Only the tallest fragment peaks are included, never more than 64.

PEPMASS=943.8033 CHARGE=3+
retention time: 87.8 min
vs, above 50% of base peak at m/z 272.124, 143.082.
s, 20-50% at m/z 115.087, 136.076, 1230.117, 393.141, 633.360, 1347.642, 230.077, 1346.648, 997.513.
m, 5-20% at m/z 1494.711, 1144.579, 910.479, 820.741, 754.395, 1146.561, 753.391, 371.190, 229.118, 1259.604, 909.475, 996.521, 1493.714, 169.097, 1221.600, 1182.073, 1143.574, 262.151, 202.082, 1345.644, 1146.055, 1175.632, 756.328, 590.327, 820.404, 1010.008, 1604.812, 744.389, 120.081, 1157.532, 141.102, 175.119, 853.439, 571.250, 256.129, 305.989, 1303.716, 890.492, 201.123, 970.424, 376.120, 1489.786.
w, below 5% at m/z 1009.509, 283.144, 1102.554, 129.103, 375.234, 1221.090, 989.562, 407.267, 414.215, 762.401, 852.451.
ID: [+43.0058]-VEVPASWENAVDADKGEVKEPEFIK
Match confidence: leaning, 80%
Measured neutral mass: 2828.388 Da
Fragment assignments: 407.267 [y3] | 633.360 [y5] | 762.401 [y6] | 890.492 [y7] | 989.562 [y8] | 1175.632 [y10] | 1303.716 [y11] | 1489.786 [y13] | 1604.812 [y14] | 852.451 [y15++] | 1009.509 [y18++] | 1102.554 [y19++] | 1146.055 [y20++] | 1230.117 [y22++] | 820.404 [y22+++] | 143.082 [b1] | 272.124 [b2] | 371.190 [b3] | 129.103 [y1-H2O] | 744.389 [y6-H2O] | 1221.090 [y22-H2O++] | 1221.600 [y22-NH3++] | 115.087 [a1] | 141.102 [int(PA-CO)] | 169.097 [int(PA)] | 201.123 [int(EV-CO)] | 229.118 [int(EV)] | 256.129 [int(PAS)] | 571.250 [int(PASWE)] | 120.081 [Imm-F] | 820.741 [y22+++ isotope] | 1010.008 [y18++ isotope] | 1146.561 [y20++ isotope]

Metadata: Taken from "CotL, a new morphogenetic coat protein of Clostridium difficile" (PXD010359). Organism: Clostridioides difficile 630. Sample details: strain: 630; material: spores; extract: total spore proteins, urea 8 M. The protease used was trypsin. Acquisition: HCD on Q Exactive HF.